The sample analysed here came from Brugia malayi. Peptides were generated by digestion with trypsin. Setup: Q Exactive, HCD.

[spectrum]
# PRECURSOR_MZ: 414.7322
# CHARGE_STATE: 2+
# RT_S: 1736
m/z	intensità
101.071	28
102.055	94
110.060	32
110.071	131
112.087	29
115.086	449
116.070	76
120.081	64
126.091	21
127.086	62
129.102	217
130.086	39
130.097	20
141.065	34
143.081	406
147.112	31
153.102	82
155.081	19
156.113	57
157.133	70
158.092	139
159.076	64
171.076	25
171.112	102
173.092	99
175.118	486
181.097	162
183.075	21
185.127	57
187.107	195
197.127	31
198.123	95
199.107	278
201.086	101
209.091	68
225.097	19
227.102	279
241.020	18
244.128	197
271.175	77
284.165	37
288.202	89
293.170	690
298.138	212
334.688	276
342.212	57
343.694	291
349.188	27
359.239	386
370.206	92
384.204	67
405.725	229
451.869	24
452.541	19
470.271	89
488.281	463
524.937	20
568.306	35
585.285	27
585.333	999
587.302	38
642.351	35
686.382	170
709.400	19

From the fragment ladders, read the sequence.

From precursor m/z 414.7322 and charge 2+, the neutral mass comes to 827.450 Da.

Take water plus a proton (19.018) as the start and read the y series from the C-terminus:
y1 175.118: +156.100 = R
y2 288.202: +113.084 = L/I
y3 359.239: +71.037 = A
y4 488.281: +129.042 = E
y5 585.333: +97.052 = P
y6 686.382: +101.049 = T
End of the y ladder to MH+: 142.08 = a mass that would fit A + A

b ions, from the N-terminus, starting at a proton (1.007):
b2 143.081: +142.074 = a mass that would fit A + A
b3 244.128: +101.047 = T

Partial sequence: (142.074 Da)TPEALR. Leu and Ile weigh the same, so both are written L.

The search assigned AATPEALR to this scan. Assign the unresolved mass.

142.074 Da is AA, whose residues add up to 142.074.
Peptide mass: 827.450 Da (calculated).

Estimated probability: 0.99
Peak identities:
102.055  immonium E
112.087  immonium R-NH3
115.086  a2
143.081  b2
155.081  AT-H2O internal
157.133  AL-CO internal
158.092  y1-NH3
171.112  TP-CO internal
173.092  AT internal
175.118  y1
181.097  TP-H2O internal
183.075  EA-H2O internal
185.127  AL internal
199.107  TP internal
201.086  EA internal
209.091  PE-H2O internal
227.102  PE internal
244.128  b3
271.175  y2-NH3
284.165  y5-H2O²⁺
288.202  y2
293.170  y5²⁺
298.138  PEA internal
334.688  y6-H2O²⁺
342.212  y3-NH3
343.694  y6²⁺
359.239  y3
370.206  y7-H2O²⁺
405.725  parent-H2O²⁺
470.271  y4-H2O
488.281  y4
568.306  y5-NH3
585.333  y5
686.382  y6